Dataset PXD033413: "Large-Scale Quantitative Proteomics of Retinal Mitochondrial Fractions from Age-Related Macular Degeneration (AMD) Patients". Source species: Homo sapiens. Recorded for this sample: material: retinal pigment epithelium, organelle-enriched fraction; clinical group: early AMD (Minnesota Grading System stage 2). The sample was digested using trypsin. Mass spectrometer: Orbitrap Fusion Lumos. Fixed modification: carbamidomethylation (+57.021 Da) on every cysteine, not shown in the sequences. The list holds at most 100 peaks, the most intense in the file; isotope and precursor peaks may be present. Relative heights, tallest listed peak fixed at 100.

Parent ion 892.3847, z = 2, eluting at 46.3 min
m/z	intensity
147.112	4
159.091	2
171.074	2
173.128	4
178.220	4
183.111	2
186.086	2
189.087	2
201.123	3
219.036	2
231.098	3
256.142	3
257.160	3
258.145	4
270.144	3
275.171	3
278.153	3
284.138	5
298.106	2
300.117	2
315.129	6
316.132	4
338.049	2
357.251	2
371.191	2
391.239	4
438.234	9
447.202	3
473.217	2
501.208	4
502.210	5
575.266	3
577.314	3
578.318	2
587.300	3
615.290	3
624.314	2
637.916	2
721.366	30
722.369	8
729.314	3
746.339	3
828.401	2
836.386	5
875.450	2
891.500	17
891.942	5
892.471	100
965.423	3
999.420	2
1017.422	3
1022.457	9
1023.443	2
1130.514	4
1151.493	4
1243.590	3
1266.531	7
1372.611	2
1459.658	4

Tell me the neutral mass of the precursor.
In daltons, 1782.755, from (m/z − 1.00728) × 2.

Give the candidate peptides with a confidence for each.
LSSTEDEGEDPWYQK
Est. probability: 0.99

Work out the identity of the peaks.
y1	147.112
Imm-W	159.091
internal ST-H2O	171.074
a2	173.128
b2-H2O	183.111
internal ST	189.087
b2	201.123
internal TE	231.098
internal PW-CO	256.142
y2-H2O	257.160
y2-NH3	258.145
b3-H2O	270.144
y2	275.171
internal PW	284.138
b4-H2O	371.191
y3	438.234
internal PWY	447.202
y4	624.314
y5	721.366
y5 M+1	722.369
y6	836.386
y8	1022.457
y9	1151.493
y10	1266.531

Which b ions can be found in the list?
b2.

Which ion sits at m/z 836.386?
The signal at m/z 836.386 corresponds to y6, namely the last 6 residues (DPWYQK), charge 1+.